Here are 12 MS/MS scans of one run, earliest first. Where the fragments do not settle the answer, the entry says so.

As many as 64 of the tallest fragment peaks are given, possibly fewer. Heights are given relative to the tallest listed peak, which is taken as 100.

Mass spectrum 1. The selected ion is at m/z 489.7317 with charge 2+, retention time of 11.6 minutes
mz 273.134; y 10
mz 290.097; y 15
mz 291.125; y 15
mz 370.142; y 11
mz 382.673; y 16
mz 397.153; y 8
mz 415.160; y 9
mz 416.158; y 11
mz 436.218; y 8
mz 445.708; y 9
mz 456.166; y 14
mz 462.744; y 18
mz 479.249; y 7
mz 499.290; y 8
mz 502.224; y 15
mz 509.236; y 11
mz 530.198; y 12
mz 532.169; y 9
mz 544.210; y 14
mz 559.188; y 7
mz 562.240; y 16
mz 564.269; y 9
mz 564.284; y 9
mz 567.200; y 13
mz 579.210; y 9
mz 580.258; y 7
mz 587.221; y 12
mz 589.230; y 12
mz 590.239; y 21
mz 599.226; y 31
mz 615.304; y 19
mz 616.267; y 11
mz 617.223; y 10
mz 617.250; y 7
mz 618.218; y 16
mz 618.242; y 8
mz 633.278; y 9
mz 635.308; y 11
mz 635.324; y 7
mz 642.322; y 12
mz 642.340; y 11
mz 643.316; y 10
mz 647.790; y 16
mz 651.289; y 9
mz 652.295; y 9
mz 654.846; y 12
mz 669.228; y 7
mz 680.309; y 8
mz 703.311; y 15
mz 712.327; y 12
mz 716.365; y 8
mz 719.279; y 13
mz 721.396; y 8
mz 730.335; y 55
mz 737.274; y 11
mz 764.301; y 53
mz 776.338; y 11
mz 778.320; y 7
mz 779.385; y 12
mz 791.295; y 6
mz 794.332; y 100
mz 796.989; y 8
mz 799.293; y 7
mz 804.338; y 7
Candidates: not identified

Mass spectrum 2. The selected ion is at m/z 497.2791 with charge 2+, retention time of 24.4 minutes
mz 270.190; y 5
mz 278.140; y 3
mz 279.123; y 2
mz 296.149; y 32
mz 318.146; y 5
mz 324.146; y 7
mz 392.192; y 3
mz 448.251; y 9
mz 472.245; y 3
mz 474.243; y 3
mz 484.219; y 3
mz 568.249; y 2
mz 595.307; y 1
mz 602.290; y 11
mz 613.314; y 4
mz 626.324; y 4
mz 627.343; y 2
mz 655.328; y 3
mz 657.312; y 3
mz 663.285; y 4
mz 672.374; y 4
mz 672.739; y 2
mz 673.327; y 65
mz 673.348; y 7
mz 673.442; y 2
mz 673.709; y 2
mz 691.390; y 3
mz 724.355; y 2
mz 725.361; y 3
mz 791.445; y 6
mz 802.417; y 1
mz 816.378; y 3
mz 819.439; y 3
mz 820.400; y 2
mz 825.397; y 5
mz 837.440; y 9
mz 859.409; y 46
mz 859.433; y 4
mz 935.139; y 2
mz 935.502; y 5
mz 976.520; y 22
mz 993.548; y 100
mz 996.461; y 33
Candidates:
#1 RLESVSFR: 75%
Peak assignments:
mz 270.190; y 5; ann b2+
mz 278.140; y 3; ann ?
mz 279.123; y 2; ann ?
mz 296.149; y 32; ann ?
mz 318.146; y 5; ann ?
mz 324.146; y 7; ann ?
mz 392.192; y 3; ann y3-NH3+
mz 448.251; y 9; ann ?
mz 472.245; y 3; ann ?
mz 474.243; y 3; ann ?
mz 484.219; y 3; ann ?
mz 568.249; y 2; ann ?
mz 595.307; y 1; ann y5+
mz 602.290; y 11; ann ?
mz 613.314; y 4; ann ?
mz 626.324; y 4; ann ?
mz 627.343; y 2; ann ?
mz 655.328; y 3; ann b6-NH3+
mz 657.312; y 3; ann ?
mz 663.285; y 4; ann ?
mz 672.374; y 4; ann b6+
mz 672.739; y 2; ann ?
mz 673.327; y 65; ann ?
mz 673.348; y 7; ann ?
mz 673.442; y 2; ann ?
mz 673.709; y 2; ann ?
mz 691.390; y 3; ann ?
mz 724.355; y 2; ann y6+
mz 725.361; y 3; ann ?
mz 791.445; y 6; ann ?
mz 802.417; y 1; ann b7-NH3+
mz 816.378; y 3; ann ?
mz 819.439; y 3; ann b7+
mz 820.400; y 2; ann y7-NH3+
mz 825.397; y 5; ann ?
mz 837.440; y 9; ann y7+
mz 859.409; y 46; ann ?
mz 859.433; y 4; ann ?
mz 935.139; y 2; ann ?
mz 935.502; y 5; ann ?
mz 976.520; y 22; ann ?
mz 993.548; y 100; ann ?
mz 996.461; y 33; ann ?

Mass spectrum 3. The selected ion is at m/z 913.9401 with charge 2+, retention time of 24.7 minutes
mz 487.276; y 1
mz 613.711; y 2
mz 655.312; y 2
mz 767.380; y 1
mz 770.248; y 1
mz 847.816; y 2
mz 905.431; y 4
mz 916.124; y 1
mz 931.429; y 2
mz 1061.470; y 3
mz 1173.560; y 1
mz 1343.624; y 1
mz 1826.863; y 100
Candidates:
#1 KLNETSEEEIYEQSK: 60%
Peak assignments:
mz 487.276; y 1; ann ?
mz 613.711; y 2; ann ?
mz 655.312; y 2; ann ?
mz 767.380; y 1; ann y6+
mz 770.248; y 1; ann ?
mz 847.816; y 2; ann ?
mz 905.431; y 4; ann p-NH3++
mz 916.124; y 1; ann ?
mz 931.429; y 2; ann b8+
mz 1061.470; y 3; ann ?
mz 1173.560; y 1; ann b10+
mz 1343.624; y 1; ann ?
mz 1826.863; y 100; ann p+

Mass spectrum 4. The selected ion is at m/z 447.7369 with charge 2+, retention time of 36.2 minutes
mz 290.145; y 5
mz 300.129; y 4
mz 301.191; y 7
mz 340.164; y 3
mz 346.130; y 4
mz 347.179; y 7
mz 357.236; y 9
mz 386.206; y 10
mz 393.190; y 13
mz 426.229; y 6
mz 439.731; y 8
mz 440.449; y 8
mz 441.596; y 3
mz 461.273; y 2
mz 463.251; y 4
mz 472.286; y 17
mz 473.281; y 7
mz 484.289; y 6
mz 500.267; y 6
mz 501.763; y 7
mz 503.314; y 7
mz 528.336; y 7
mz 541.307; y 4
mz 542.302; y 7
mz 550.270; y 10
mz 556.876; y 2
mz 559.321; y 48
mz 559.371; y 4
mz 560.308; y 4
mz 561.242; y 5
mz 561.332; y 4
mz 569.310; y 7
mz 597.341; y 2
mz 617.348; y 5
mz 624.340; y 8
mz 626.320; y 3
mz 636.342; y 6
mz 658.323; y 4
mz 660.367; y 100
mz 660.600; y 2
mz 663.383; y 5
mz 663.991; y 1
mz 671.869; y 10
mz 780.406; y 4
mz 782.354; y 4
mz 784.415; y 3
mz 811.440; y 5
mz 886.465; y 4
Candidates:
#1 SFTSPLSR: 65%
Peak assignments:
mz 290.145; y 5; ann ?
mz 300.129; y 4; ann ?
mz 301.191; y 7; ann ?
mz 340.164; y 3; ann ?
mz 346.130; y 4; ann ?
mz 347.179; y 7; ann ?
mz 357.236; y 9; ann ?
mz 386.206; y 10; ann ?
mz 393.190; y 13; ann ?
mz 426.229; y 6; ann ?
mz 439.731; y 8; ann ?
mz 440.449; y 8; ann ?
mz 441.596; y 3; ann ?
mz 461.273; y 2; ann ?
mz 463.251; y 4; ann ?
mz 472.286; y 17; ann y4+
mz 473.281; y 7; ann ?
mz 484.289; y 6; ann ?
mz 500.267; y 6; ann ?
mz 501.763; y 7; ann ?
mz 503.314; y 7; ann ?
mz 528.336; y 7; ann ?
mz 541.307; y 4; ann y5-H2O+
mz 542.302; y 7; ann y5-NH3+
mz 550.270; y 10; ann ?
mz 556.876; y 2; ann ?
mz 559.321; y 48; ann y5+
mz 559.371; y 4; ann ?
mz 560.308; y 4; ann ?
mz 561.242; y 5; ann ?
mz 561.332; y 4; ann ?
mz 569.310; y 7; ann ?
mz 597.341; y 2; ann ?
mz 617.348; y 5; ann ?
mz 624.340; y 8; ann ?
mz 626.320; y 3; ann ?
mz 636.342; y 6; ann ?
mz 658.323; y 4; ann ?
mz 660.367; y 100; ann y6+
mz 660.600; y 2; ann ?
mz 663.383; y 5; ann ?
mz 663.991; y 1; ann ?
mz 671.869; y 10; ann ?
mz 780.406; y 4; ann ?
mz 782.354; y 4; ann ?
mz 784.415; y 3; ann ?
mz 811.440; y 5; ann ?
mz 886.465; y 4; ann ?

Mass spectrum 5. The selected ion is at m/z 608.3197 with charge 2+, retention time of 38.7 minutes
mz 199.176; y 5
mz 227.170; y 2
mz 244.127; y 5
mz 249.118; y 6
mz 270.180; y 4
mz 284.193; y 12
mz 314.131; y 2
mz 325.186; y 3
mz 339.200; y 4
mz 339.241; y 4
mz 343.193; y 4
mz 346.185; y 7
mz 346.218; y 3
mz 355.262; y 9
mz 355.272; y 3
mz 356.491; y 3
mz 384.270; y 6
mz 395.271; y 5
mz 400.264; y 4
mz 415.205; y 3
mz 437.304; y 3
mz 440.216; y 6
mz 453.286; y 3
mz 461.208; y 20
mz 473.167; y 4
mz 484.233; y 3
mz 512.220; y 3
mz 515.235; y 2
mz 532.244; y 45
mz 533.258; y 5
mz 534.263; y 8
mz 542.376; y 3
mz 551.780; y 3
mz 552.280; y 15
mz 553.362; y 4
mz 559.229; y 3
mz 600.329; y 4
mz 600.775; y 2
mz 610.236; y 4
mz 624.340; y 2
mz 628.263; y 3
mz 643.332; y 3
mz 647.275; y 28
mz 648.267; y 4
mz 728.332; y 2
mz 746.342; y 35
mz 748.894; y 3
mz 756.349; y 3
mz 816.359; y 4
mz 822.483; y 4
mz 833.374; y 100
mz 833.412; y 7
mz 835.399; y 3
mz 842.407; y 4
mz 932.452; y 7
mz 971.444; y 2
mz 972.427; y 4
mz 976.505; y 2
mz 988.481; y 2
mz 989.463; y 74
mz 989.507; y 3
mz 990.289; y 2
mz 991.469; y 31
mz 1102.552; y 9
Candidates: unassigned

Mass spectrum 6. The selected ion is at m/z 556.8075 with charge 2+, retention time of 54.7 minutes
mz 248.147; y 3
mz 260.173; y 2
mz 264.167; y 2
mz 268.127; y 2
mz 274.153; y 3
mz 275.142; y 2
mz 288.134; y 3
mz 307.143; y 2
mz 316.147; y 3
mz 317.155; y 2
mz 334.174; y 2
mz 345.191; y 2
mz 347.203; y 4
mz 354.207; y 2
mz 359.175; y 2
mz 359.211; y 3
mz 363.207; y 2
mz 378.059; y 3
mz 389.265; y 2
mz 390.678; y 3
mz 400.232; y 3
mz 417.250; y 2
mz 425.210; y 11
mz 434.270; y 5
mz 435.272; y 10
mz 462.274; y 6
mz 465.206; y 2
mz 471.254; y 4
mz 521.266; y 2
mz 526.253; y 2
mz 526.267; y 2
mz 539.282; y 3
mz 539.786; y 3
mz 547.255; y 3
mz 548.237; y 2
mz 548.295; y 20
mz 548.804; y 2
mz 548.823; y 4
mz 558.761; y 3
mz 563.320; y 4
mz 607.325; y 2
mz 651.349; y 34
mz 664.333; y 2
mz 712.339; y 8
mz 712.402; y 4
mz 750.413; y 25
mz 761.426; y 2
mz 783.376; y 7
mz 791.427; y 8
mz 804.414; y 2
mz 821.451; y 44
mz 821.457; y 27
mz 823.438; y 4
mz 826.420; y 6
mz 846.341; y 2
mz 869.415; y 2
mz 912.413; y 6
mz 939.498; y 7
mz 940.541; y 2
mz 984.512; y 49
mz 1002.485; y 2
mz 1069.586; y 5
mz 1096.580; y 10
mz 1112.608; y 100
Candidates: unassigned

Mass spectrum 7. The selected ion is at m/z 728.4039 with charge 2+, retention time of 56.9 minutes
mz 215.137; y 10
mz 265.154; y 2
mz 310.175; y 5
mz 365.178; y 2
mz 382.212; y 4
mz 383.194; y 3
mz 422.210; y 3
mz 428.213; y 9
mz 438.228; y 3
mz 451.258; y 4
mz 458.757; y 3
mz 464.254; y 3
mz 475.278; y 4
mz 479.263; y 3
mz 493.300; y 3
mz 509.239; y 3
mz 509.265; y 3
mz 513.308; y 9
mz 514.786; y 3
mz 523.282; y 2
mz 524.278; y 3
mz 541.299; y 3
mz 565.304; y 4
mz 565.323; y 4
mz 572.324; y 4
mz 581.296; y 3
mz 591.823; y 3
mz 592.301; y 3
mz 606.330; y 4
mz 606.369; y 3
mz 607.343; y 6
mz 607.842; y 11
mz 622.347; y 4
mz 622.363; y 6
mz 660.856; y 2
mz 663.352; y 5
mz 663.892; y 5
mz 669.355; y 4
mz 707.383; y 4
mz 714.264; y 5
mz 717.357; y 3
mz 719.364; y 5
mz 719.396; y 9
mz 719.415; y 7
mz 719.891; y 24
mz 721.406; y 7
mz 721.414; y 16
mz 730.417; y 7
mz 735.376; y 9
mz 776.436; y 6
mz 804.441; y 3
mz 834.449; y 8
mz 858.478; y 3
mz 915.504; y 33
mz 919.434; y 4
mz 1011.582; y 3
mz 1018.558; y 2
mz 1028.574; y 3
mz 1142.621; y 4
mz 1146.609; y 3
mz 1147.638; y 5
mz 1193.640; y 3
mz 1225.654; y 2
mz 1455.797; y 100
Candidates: not identified

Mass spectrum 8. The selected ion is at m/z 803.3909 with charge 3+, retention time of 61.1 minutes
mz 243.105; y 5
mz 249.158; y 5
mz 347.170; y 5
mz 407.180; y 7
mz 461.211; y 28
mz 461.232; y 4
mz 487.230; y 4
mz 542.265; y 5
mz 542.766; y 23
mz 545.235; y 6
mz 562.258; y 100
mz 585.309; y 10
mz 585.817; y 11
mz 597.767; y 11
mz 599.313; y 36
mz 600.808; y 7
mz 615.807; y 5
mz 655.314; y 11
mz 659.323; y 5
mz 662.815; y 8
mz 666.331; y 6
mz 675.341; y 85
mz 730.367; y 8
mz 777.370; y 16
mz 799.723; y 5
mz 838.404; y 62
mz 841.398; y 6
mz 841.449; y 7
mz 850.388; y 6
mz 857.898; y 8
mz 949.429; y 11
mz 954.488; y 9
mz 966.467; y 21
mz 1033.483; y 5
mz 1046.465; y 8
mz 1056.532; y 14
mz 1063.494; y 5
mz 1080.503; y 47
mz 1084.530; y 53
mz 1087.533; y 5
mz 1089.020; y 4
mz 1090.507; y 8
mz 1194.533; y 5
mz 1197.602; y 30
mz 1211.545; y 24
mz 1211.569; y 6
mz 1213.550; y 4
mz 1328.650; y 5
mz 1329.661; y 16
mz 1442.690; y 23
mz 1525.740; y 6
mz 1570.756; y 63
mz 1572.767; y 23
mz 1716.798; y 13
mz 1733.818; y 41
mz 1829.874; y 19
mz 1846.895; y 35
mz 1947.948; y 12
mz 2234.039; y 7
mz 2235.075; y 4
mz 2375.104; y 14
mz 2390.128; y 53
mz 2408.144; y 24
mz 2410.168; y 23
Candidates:
#1 IVLRDENDELMNQYLTNNGR via the M+1 peak: 20%
#2 DFKGDTREVYLTGEAFFDVAK: 15%
Peak assignments for the leading candidate:
mz 243.105; y 5; ann ?
mz 249.158; y 5; ann ?
mz 347.170; y 5; ann ?
mz 407.180; y 7; ann ?
mz 461.211; y 28; ann ?
mz 461.232; y 4; ann ?
mz 487.230; y 4; ann LMNQ internal
mz 542.265; y 5; ann ?
mz 542.766; y 23; ann b9++
mz 545.235; y 6; ann ?
mz 562.258; y 100; ann ?
mz 585.309; y 10; ann ?
mz 585.817; y 11; ann ?
mz 597.767; y 11; ann ?
mz 599.313; y 36; ann b10++
mz 600.808; y 7; ann ?
mz 615.807; y 5; ann ?
mz 655.314; y 11; ann ?
mz 659.323; y 5; ann ?
mz 662.815; y 8; ann ?
mz 666.331; y 6; ann ?
mz 675.341; y 85; ann ?
mz 730.367; y 8; ann ?
mz 777.370; y 16; ann b13-NH3++
mz 799.723; y 5; ann ?
mz 838.404; y 62; ann ?
mz 841.398; y 6; ann ?
mz 841.449; y 7; ann ?
mz 850.388; y 6; ann ?
mz 857.898; y 8; ann ?
mz 949.429; y 11; ann ?
mz 954.488; y 9; ann ?
mz 966.467; y 21; ann ?
mz 1033.483; y 5; ann ?
mz 1046.465; y 8; ann ?
mz 1056.532; y 14; ann a9+
mz 1063.494; y 5; ann ?
mz 1080.503; y 47; ann ?
mz 1084.530; y 53; ann b9+
mz 1087.533; y 5; ann ?
mz 1089.020; y 4; ann y18-H2O++
mz 1090.507; y 8; ann ?
mz 1194.533; y 5; ann ?
mz 1197.602; y 30; ann b10+
mz 1211.545; y 24; ann ?
mz 1211.569; y 6; ann ?
mz 1213.550; y 4; ann ?
mz 1328.650; y 5; ann b11+
mz 1329.661; y 16; ann b11+ 13C
mz 1442.690; y 23; ann b12+
mz 1525.740; y 6; ann ?
mz 1570.756; y 63; ann b13+
mz 1572.767; y 23; ann ?
mz 1716.798; y 13; ann b14-NH3+
mz 1733.818; y 41; ann b14+
mz 1829.874; y 19; ann b15-NH3+
mz 1846.895; y 35; ann b15+
mz 1947.948; y 12; ann b16+
mz 2234.039; y 7; ann ?
mz 2235.075; y 4; ann ?
mz 2375.104; y 14; ann ?
mz 2390.128; y 53; ann ?
mz 2408.144; y 24; ann ?
mz 2410.168; y 23; ann ?

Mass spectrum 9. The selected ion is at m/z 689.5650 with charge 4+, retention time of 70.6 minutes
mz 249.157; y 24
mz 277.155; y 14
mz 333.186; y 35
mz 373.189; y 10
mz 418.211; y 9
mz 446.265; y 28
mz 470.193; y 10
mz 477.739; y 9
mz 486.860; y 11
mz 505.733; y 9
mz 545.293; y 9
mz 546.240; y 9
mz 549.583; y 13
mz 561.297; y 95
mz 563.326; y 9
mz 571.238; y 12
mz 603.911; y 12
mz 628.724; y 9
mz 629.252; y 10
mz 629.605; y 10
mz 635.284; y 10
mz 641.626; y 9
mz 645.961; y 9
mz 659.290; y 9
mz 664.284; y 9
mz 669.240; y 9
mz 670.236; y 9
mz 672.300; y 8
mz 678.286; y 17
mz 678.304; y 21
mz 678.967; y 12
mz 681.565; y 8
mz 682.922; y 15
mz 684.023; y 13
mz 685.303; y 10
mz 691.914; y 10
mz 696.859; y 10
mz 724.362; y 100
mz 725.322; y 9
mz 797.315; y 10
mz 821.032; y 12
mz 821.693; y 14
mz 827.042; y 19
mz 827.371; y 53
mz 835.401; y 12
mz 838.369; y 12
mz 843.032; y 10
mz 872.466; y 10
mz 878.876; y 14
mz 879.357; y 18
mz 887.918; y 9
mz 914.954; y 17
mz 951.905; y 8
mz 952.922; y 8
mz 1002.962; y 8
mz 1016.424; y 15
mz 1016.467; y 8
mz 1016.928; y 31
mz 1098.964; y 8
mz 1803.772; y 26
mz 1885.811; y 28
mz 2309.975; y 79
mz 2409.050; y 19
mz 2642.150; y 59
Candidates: no reliable match

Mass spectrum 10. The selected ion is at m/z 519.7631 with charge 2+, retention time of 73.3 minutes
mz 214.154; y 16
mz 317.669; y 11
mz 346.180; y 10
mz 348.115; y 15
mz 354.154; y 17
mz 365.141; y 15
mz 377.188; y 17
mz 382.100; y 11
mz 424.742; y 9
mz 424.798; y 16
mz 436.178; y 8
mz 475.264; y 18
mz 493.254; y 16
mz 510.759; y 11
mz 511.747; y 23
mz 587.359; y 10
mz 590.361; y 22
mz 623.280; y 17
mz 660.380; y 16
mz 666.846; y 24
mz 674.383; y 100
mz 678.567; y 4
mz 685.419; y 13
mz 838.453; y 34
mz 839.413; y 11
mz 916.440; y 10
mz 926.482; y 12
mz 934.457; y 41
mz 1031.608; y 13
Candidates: unidentified

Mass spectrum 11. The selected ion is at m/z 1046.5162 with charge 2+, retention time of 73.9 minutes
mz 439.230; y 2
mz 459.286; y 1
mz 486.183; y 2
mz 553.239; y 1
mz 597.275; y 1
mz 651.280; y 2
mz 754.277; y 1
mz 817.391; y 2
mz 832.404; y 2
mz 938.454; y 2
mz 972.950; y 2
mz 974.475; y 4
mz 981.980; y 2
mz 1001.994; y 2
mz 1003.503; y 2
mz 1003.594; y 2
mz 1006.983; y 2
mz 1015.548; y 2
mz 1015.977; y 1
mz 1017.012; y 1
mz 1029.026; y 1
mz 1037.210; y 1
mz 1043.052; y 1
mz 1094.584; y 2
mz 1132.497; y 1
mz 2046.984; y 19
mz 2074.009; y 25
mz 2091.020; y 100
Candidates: none found

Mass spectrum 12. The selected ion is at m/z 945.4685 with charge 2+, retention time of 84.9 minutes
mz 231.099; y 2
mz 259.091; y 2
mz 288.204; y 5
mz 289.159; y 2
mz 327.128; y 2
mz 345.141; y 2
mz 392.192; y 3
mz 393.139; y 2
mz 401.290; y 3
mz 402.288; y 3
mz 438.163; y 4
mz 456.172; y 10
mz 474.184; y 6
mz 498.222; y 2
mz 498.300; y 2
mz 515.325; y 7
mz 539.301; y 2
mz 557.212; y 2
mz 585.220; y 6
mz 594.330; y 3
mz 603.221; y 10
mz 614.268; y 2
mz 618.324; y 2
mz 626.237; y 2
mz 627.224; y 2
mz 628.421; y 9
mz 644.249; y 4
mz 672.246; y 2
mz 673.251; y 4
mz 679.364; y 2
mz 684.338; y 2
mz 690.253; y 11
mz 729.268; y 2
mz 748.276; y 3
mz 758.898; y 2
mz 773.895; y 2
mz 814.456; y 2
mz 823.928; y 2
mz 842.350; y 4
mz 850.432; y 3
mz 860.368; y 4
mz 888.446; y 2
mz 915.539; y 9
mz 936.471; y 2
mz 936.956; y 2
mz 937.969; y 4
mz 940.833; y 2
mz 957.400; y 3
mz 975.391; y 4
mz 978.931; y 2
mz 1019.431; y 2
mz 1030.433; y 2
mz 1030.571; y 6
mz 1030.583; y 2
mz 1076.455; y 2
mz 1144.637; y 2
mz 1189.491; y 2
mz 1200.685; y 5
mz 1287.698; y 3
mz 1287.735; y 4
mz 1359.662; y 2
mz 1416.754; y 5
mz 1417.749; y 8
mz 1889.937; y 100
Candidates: unassigned

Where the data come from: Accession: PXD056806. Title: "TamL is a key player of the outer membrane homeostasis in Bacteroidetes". Taxon: Flavobacterium johnsoniae. The sample: medium: CYE medium. Proteolytic enzyme: trypsin. Instrument for these spectra: timsTOF Pro.